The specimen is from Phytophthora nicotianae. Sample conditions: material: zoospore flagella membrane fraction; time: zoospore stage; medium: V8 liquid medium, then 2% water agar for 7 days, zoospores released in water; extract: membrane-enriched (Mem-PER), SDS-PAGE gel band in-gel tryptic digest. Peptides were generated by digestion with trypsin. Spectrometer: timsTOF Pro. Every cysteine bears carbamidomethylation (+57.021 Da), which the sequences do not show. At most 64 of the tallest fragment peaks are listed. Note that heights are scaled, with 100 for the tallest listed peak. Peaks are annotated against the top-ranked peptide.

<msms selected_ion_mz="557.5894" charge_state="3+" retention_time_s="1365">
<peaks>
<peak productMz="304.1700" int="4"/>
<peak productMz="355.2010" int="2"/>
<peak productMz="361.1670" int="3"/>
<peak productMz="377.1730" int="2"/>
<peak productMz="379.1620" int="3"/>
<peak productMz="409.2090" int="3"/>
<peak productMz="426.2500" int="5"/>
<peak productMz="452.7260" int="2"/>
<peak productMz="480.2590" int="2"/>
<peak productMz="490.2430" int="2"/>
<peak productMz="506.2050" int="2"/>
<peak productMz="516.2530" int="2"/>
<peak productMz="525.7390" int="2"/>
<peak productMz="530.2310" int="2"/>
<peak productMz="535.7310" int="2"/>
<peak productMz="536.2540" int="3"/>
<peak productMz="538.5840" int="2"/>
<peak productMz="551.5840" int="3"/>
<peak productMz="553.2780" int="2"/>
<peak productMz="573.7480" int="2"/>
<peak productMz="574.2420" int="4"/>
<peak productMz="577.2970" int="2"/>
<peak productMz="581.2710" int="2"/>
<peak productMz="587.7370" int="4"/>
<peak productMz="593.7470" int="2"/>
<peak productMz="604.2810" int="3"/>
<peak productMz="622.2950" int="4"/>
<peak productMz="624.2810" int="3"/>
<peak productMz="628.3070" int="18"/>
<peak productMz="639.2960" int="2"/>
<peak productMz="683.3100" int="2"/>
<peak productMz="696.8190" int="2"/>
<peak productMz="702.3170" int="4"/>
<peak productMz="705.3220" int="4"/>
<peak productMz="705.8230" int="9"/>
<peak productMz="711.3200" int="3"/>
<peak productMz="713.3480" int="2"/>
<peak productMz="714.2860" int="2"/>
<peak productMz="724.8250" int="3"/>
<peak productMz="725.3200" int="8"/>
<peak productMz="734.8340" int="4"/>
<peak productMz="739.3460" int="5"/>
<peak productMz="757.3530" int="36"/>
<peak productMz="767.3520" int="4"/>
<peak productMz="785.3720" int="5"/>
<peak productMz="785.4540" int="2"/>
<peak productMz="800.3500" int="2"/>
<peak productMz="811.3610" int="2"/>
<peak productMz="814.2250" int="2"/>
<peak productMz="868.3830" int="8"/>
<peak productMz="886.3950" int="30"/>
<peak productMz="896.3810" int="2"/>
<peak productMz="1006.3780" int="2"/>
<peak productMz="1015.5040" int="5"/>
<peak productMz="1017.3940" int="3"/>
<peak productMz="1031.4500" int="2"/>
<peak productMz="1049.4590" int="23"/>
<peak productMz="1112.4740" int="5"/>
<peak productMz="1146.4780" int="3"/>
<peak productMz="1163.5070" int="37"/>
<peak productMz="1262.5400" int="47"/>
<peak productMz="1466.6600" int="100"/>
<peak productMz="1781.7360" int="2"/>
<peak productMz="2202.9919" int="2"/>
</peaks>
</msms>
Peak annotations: [(1466.6600, "y13"), (1163.5070, "y10"), (757.3530, "y7"), (886.3950, "y8"), (1049.4590, "y9"), (628.3070, "y6"), (868.3830, "y8-H2O"), (725.3200, "y13-NH3(2+)"), (1112.4740, "b10-H2O"), (739.3460, "y7-H2O"), (785.3720, "b7"), (426.2500, "y4"), (622.2950, "b6"), (705.3220, "y12(2+)"), (767.3520, "b7-H2O"), (604.2810, "b6-H2O"), (1146.4780, "y10-NH3"), (724.8250, "y13-H2O(2+)"), (551.5840, "precursor-H2O(3+)"), (696.8190, "y12-NH3(2+)"), (573.7480, "y10-NH3(2+)"), (538.5840, "y14(3+)"), (1031.4500, "y9-H2O"), (490.2430, "b5-H2O")]
Best hit: GFGFVNYEESDAAHK (very strong)
Elemental formula: C75H103N19O25
Theoretical neutral mass: 1669.7372 Da
Source protein: Polyadenylate-binding protein (AM587_10014816, W2N959)
Organism: Phytophthora nicotianae
Measured neutral mass: 1669.746 Da
Residues whose order the peaks leave open: F4-V5, S10-D11, A12-K15